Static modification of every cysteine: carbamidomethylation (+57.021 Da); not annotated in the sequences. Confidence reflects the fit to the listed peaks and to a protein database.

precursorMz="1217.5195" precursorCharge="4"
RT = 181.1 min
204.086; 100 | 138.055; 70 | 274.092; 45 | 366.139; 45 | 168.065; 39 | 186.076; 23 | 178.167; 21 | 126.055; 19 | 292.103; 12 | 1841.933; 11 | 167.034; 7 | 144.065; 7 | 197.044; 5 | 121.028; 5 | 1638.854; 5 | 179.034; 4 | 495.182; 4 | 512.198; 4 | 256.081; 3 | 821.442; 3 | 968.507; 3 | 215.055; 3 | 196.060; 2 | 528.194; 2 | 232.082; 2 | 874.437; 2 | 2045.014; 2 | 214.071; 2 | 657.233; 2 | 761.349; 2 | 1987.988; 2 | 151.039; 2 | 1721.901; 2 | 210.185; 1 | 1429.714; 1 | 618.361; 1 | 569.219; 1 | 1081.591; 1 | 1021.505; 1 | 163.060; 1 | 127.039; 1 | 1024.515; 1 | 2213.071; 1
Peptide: MTQESALIFPFLNK plus an N-glycan near 3227 Da; its composition is open, taking the precursor as the M+1 isotope peak
Estimated probability: 90%
Marked peaks:
ion	m/z
HexNAc fragment oxonium	138.055
HexNAc fragment oxonium	144.065
HexNAc-2H2O oxonium	168.065
HexNAc-H2O oxonium	186.076
HexNAc oxonium	204.086
NeuAc-H2O oxonium	274.092
NeuAc oxonium	292.103
HexHexNAc oxonium	366.139
HexHexNAcFuc oxonium	512.198
Hex2HexNAc oxonium	528.194
y5	618.361
HexHexNAcNeuAc oxonium	657.233
b7	761.349
b8	874.437
b9	1021.505
Y0	1638.854
Y1	1841.933
Y1+Fuc	1987.988
Y2	2045.014

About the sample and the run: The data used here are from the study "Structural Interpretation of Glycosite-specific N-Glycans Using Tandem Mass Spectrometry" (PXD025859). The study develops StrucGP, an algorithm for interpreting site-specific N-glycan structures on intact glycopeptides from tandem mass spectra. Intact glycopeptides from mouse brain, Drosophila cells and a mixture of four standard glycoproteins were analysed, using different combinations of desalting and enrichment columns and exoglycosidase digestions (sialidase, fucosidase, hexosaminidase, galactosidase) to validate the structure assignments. Digested with trypsin. MS instrument: Orbitrap Fusion Lumos | fragmentation: HCD.